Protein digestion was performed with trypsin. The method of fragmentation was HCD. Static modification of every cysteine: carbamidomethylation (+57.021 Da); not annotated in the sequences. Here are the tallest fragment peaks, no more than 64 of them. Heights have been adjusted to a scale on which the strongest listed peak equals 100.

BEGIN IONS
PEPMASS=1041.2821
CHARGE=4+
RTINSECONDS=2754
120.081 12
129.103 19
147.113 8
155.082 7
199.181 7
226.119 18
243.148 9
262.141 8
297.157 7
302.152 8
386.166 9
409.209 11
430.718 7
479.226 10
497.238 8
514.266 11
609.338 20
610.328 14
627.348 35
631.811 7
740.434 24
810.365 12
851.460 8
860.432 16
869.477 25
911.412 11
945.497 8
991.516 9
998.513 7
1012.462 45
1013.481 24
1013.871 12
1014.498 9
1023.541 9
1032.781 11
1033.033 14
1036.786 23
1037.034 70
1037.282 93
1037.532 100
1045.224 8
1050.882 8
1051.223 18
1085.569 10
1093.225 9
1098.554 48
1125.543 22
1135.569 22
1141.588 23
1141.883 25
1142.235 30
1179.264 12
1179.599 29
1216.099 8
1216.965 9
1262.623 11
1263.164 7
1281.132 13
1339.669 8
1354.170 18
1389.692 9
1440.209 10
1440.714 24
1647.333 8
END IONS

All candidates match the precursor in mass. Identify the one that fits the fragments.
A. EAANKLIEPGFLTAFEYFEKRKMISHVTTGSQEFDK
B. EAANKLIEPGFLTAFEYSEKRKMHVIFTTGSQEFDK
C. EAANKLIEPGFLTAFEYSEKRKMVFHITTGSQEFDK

C, that is, EAANKLIEPGFLTAFEYSEKRKMVFHITTGSQEFDK. Count the b and y ions that match: 21 for A, 22 for B and 25 for C.

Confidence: confident
Identified fragments: 120.081 imm(F), 129.103 y1-H2O, 147.113 y1, 155.082 internal-PG, 243.148 internal-NK, 262.141 y2, 302.152 internal-PGF, 386.166 b4, 409.209 y3, 497.238 b5-NH3, 514.266 b5, 609.338 b6-H2O, 610.328 b6-NH3, 627.348 b6, 631.811 y11²⁺, 740.434 b7, 810.365 y7, 851.460 b8-H2O, 869.477 b8, 911.412 y8, 991.516 b18²⁺, 1012.462 y9, 1023.541 b10, 1036.786 precursor-H2O⁴⁺, 1037.034 precursor-NH3⁴⁺, 1037.282 precursor-NH3⁴⁺ M+1, 1037.532 precursor-NH3⁴⁺ M+2, 1050.882 b27³⁺, 1051.223 b27³⁺ M+1, 1098.554 y28³⁺, 1125.543 y10, 1179.264 y30³⁺, 1179.599 y30³⁺ M+1, 1216.099 y20²⁺, 1216.965 y31³⁺, 1262.623 y11, 1354.170 y22²⁺, 1389.692 y23²⁺, 1440.209 y24²⁺, 1440.714 y24²⁺ M+1, 1647.333 y28²⁺